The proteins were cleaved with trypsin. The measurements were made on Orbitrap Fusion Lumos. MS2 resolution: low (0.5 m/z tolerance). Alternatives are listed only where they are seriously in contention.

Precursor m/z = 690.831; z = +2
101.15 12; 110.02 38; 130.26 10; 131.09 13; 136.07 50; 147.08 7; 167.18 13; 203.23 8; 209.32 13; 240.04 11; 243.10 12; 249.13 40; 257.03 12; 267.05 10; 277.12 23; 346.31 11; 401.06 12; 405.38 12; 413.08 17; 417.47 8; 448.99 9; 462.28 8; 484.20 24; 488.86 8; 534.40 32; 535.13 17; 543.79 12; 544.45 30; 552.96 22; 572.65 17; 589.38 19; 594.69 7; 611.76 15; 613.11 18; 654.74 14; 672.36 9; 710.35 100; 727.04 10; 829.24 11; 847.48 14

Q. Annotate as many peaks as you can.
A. 147.08 [y1 +K], 413.08 [y3 +HE], 484.20 [y4 +A], 613.11 [y5 +E], 710.35 [y6 +P], 847.48 [y7 +H], 488.86 [y8(2+) +E], 552.96 [y9(2+) +Q], 277.12 [b2 +YL], 405.38 [b3 +Q], 534.40 [b4 +E], 249.13 [a2], 110.02 [imm(H)]

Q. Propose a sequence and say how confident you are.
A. YLQEHPEAHEK, probability 99%

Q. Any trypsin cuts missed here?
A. No missed sites.

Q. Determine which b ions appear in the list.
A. b2, b3 and b4.

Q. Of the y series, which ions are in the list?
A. y1, y3, y4, y5, y6, y7, y8 and y9.

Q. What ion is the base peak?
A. The identity of the m/z 710.35 peak is y6: the last 6 residues (PEAHEK), charge 1+.